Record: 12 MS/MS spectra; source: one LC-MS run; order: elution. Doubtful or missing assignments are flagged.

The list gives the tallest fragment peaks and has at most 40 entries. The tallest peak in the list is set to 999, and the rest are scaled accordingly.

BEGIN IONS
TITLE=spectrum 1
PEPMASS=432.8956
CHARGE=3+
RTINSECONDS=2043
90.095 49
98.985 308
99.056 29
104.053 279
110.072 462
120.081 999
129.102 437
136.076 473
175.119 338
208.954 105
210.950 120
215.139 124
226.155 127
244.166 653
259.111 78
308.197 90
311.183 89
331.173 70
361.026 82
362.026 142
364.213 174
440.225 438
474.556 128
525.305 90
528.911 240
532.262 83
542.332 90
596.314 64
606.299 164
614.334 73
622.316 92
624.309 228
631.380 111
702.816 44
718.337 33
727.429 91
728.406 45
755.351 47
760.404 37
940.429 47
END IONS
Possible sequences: {"RPGEPSMQGIPK": "confident, 99%"}
Annotation: Imm-M = 104.05; y1-H2O = 129.10; y2-H2O = 226.16; y2 = 244.17; b3 = 311.18; b4 = 440.23; y5-NH3 = 525.31; y5 = 542.33; a6 = 596.31; b6-H2O = 606.30; b6 = 624.31; b7 = 755.35; y7 = 760.40; b9 = 940.43

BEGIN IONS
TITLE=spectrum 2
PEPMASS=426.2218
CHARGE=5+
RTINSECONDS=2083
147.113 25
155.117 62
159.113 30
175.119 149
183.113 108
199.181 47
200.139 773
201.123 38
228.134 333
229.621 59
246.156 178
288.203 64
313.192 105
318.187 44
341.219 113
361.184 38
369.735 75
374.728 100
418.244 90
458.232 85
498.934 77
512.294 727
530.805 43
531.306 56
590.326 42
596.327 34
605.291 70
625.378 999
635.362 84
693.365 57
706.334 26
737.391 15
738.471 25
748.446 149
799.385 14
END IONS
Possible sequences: {"RAPGPRPLSAGMHGHFPDAR": "fairly confident, 90%"}
Annotation: y1 = 175.12; y4++ = 229.62; y2 = 246.16; b6++ = 318.19; y3 = 361.18; y4 = 458.23; b11++ = 530.81; b11++ iso1 = 531.31; b12++ = 596.33; b14++ = 693.37; y7 = 799.39

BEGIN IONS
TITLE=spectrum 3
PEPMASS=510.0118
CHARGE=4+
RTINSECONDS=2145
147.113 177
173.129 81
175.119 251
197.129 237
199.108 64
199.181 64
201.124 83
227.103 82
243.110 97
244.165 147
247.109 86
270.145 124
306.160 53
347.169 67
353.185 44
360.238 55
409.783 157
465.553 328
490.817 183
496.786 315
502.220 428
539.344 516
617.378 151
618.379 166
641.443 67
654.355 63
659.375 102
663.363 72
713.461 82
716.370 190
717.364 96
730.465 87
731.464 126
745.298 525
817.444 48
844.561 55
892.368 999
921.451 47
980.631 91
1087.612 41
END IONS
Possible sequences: {"NQDEESQEPPELLKRPK": "fairly confident, 90%"}
Annotation: y1 = 147.11; b2 = 243.11; y2 = 244.17; y8++ = 490.82; y9++ = 539.34; y5 = 641.44; y11-NH3++ = 659.38; y8 = 980.63

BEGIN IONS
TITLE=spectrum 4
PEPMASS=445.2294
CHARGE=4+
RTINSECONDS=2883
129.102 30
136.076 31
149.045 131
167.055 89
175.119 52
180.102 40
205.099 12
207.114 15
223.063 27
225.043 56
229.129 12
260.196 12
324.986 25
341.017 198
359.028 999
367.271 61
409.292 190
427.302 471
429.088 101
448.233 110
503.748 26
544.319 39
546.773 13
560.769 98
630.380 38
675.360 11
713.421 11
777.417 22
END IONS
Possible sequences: {"RDNRVAYMNPIAMAR": "fairly confident, 90%"}
Annotation: Imm-Y = 136.08; y1 = 175.12; y2-NH3 = 229.13; y4 = 448.23; b8++ = 503.75; b9++ = 560.77

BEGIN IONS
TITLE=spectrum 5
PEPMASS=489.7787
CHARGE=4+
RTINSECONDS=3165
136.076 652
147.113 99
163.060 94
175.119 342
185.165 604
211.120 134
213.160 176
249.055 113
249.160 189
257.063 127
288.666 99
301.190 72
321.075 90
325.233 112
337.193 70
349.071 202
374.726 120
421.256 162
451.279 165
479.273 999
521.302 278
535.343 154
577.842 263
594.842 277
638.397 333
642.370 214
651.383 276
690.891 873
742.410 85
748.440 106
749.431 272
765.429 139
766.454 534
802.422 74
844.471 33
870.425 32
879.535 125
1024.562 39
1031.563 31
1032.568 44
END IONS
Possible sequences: {"ARPPGPPELGAFRGPPLAR": "fairly confident, 90%"}
Annotation: y1 = 175.12; b2-NH3 = 211.12; b6++ = 288.67; b7++ = 337.19; a5 = 451.28; b5 = 479.27; y10++ = 521.30; y11++ = 577.84; y12++ = 642.37; y13++ = 690.89; b8 = 802.42; y10-NH3 = 1024.56

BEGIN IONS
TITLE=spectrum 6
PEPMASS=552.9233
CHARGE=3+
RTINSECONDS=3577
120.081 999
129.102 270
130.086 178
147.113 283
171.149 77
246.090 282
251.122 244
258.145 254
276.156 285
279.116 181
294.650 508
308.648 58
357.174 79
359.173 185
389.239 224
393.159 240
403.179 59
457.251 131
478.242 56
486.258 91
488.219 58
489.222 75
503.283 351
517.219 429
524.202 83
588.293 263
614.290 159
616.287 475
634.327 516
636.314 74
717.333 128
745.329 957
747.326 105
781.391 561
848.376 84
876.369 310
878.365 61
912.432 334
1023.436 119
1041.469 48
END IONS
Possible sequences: {"MDRNVEMFMNIEK": "confident, 99%"}
Annotation: Imm-F = 120.08; y1-H2O = 129.10; y1-NH3 = 130.09; y1 = 147.11; MN internal = 246.09; MF-CO internal = 251.12; y2-H2O = 258.15; y2 = 276.16; MF internal = 279.12; b5++ = 308.65; NIE internal = 357.17; MNI internal = 359.17; y3 = 389.24; FMN internal = 393.16; b3 = 403.18; y4-NH3 = 486.26; MNIE internal = 488.22; a4 = 489.22; y4 = 503.28; b4 = 517.22; MFMN internal = 524.20; a5 = 588.29; b5 = 616.29; y5 = 634.33; a6 = 717.33; b6 = 745.33; y6 = 781.39; a7 = 848.38; b7 = 876.37; y7 = 912.43; b8 = 1023.44; y8 = 1041.47

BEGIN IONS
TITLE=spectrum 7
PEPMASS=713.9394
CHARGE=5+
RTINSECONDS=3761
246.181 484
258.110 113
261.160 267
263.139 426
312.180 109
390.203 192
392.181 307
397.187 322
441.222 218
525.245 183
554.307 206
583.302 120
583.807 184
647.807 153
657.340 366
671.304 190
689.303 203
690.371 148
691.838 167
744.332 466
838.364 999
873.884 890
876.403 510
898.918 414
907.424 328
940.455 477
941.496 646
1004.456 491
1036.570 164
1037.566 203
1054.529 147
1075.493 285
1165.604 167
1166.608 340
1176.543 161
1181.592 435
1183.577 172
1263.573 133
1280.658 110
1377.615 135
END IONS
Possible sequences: {"GFSWENRHNNVLSGQSLQEAQEEGNSILHER": "tentative, 60%"}
Annotation: y3 = 441.22; y4 = 554.31; y11-NH3++ = 647.81; b11++ = 671.30; y12++ = 691.84; b16-NH3++ = 898.92; b16++ = 907.42; y9 = 1054.53; y10 = 1183.58
Apparently also in the isolation window: YVELFLNSTAGASGGAYEHR [z=3] - b2 = 263.14; y2 = 312.18; b3 = 392.18; y8 = 876.40; y10 = 1004.46; y11 = 1075.49; y12 = 1176.54; y13 = 1263.57; y14 = 1377.62

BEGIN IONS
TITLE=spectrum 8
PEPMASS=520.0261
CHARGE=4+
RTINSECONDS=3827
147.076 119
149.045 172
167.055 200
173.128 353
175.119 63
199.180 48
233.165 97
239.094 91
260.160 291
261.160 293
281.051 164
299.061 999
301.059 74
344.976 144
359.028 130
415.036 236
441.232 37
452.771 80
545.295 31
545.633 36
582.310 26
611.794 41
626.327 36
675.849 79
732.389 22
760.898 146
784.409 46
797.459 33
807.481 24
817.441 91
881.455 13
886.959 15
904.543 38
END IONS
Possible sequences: {"SLNELGIKELYAWDNRR": "fairly confident, 90%"}
Annotation: a2 = 173.13; y1 = 175.12; y13+++ = 545.30; y13+++ iso1 = 545.63; y9++ = 611.79; y15+++ = 626.33; y10++ = 675.85; y11++ = 732.39; y12++ = 760.90; y13++ = 817.44

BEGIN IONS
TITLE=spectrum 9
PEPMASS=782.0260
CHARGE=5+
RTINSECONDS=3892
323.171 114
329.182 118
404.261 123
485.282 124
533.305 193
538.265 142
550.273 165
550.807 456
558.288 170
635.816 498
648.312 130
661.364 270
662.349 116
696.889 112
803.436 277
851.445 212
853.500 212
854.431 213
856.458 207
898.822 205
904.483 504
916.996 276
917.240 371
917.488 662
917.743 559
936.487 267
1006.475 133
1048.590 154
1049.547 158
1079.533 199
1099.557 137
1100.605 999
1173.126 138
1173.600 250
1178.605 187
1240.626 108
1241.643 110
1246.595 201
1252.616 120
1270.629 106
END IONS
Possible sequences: {"LQEQEHAVLDSVELHLRVPLEKEIPVTAAQETRK": "tentative, 60%"}
Annotation: y3 = 404.26; y4 = 533.31; y10++ = 550.81; y5 = 661.36; y7 = 803.44; y8 = 904.48; y10 = 1100.61

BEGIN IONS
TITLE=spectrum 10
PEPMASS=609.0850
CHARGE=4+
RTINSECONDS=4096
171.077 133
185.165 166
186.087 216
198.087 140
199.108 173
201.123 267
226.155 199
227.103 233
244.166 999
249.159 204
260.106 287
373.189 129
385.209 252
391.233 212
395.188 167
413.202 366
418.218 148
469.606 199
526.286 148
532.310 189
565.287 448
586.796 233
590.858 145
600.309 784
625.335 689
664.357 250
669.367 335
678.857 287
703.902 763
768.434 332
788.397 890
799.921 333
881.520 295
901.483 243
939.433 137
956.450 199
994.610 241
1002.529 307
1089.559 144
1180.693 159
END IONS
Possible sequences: {"GIMQLVGQAEPESVLLVHGEAKK": "fairly confident, 90%"}
Annotation: IMQ internal = 373.19; PESV internal = 413.20; y13+++ = 469.61; PESVL internal = 526.29; y5 = 532.31; y11++ = 590.86; b6-NH3 = 625.34; y6 = 669.37; y13++ = 703.90; y7 = 768.43; y8 = 881.52; y9 = 994.61; y11 = 1180.69
Apparently also in the isolation window: QSTLYSFFPK [z=2] - y2 = 244.17; y3 = 391.23; y6 = 788.40; y7 = 901.48; y8 = 1002.53; y9 = 1089.56

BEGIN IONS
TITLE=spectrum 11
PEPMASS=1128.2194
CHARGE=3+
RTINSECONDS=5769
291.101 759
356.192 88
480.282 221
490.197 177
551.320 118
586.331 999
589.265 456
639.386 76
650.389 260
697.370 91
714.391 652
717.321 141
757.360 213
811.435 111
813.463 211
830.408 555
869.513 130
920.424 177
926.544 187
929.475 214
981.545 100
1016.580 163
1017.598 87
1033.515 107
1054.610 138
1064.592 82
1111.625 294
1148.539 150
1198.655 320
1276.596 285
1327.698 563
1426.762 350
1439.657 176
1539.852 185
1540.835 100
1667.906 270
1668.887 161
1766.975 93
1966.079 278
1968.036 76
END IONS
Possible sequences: {"AVPPTAIPAYPGVVYQDGFYGADLYGGYAAYR": "fairly confident, 90%"}
Annotation: b7 = 650.39; y7 = 757.36; y8 = 920.42; b10 = 981.55; y9 = 1033.52; y10 = 1148.54; y12 = 1276.60; y13 = 1439.66

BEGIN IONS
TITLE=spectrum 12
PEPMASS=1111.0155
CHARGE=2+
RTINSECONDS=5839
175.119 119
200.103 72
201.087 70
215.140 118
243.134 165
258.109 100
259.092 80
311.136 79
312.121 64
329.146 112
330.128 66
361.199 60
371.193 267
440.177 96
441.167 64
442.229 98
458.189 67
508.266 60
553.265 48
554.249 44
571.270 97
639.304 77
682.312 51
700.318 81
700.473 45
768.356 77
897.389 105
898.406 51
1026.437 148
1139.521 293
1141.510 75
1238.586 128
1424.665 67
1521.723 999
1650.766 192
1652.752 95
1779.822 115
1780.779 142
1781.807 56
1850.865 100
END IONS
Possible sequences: {"LEQAEEPWVLEEEMFWR": "confident, 99%"}
Annotation: y1 = 175.12; QA internal = 200.10; AE internal = 201.09; a2 = 215.14; b2 = 243.13; EQ internal = 258.11; EE internal = 259.09; EQA-H2O internal = 311.14; AEE-H2O internal = 312.12; EQA internal = 329.15; AEE internal = 330.13; y2 = 361.20; b3 = 371.19; b4 = 442.23; EQAE internal = 458.19; y3 = 508.27; b5-H2O = 553.27; b5-NH3 = 554.25; b5 = 571.27; y4 = 639.30; b6-H2O = 682.31; b6 = 700.32; y5 = 768.36; y6 = 897.39; y7 = 1026.44; y8 = 1139.52; y9 = 1238.59; y10 = 1424.67; y11 = 1521.72; y12 = 1650.77; y13 = 1779.82; y14 = 1850.87

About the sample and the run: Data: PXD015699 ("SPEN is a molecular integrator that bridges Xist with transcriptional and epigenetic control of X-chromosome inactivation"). The biological material was derived from Mus musculus. Sample details: material: nuclear extract; extract: GFP-trap immunoprecipitate. Enzyme used for proteolysis: trypsin. MS2 spectra: HCD, acquired on Q Exactive HF-X.